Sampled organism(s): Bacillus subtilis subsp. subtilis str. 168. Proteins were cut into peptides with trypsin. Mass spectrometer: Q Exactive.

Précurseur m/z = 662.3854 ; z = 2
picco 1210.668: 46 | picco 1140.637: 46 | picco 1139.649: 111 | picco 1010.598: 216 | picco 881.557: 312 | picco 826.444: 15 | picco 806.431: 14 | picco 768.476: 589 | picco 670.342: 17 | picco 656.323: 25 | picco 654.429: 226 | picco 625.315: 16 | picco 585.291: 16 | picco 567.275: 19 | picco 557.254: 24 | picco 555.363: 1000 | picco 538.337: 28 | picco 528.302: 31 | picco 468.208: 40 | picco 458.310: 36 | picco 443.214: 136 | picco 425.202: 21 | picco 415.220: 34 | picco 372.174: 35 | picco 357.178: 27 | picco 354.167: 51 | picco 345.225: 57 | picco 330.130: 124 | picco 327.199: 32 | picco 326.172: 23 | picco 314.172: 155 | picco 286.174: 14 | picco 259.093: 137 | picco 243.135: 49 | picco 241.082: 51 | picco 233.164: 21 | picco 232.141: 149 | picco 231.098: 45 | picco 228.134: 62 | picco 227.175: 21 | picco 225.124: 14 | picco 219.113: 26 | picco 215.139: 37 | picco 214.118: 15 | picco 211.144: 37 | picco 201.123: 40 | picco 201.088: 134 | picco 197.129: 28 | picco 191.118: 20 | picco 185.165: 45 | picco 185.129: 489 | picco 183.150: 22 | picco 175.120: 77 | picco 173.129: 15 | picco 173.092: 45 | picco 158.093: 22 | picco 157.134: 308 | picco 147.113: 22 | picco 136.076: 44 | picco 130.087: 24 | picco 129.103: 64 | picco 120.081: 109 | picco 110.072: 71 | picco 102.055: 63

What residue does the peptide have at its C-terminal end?
Arginine, symbol R.

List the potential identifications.
LAEELNVPLLGR - very strong

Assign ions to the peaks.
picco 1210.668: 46 [none] | picco 1140.637: 46 [none] | picco 1139.649: 111 [y10] | picco 1010.598: 216 [y9] | picco 881.557: 312 [y8] | picco 826.444: 15 [none] | picco 806.431: 14 [none] | picco 768.476: 589 [y7] | picco 670.342: 17 [b6] | picco 656.323: 25 [none] | picco 654.429: 226 [y6] | picco 625.315: 16 [none] | picco 585.291: 16 [none] | picco 567.275: 19 [none] | picco 557.254: 24 [none] | picco 555.363: 1000 [y5] | picco 538.337: 28 [y5-NH3] | picco 528.302: 31 [none] | picco 468.208: 40 [none] | picco 458.310: 36 [y4] | picco 443.214: 136 [b4] | picco 425.202: 21 [b4-H2O] | picco 415.220: 34 [a4] | picco 372.174: 35 [none] | picco 357.178: 27 [internal ELN] | picco 354.167: 51 [none] | picco 345.225: 57 [y3] | picco 330.130: 124 [internal AEE] | picco 327.199: 32 [none] | picco 326.172: 23 [none] | picco 314.172: 155 [b3] | picco 286.174: 14 [a3] | picco 259.093: 137 [internal EE] | picco 243.135: 49 [internal EL] | picco 241.082: 51 [internal EE-H2O] | picco 233.164: 21 [none] | picco 232.141: 149 [y2] | picco 231.098: 45 [internal EE-CO] | picco 228.134: 62 [internal LN] | picco 227.175: 21 [internal LL] | picco 225.124: 14 [internal EL-H2O] | picco 219.113: 26 [none] | picco 215.139: 37 [internal EL-CO] | picco 214.118: 15 [internal NV] | picco 211.144: 37 [internal PL] | picco 201.123: 40 [none] | picco 201.088: 134 [internal AE] | picco 197.129: 28 [internal VP] | picco 191.118: 20 [none] | picco 185.165: 45 [none] | picco 185.129: 489 [b2] | picco 183.150: 22 [internal PL-CO] | picco 175.120: 77 [y1] | picco 173.129: 15 [none] | picco 173.092: 45 [internal AE-CO] | picco 158.093: 22 [y1-NH3] | picco 157.134: 308 [a2] | picco 147.113: 22 [none] | picco 136.076: 44 [none] | picco 130.087: 24 [none] | picco 129.103: 64 [none] | picco 120.081: 109 [none] | picco 110.072: 71 [none] | picco 102.055: 63 [imm(E)]

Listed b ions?
b2, b3, b4 and b6.

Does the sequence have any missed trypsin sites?
No, none.

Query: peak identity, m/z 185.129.
The peak at m/z 185.129 belongs to b2, i.e. the first 2 residues (LA), charge 1+.

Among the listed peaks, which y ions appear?
y1, y2, y3, y4, y5, y6, y7, y8, y9 and y10.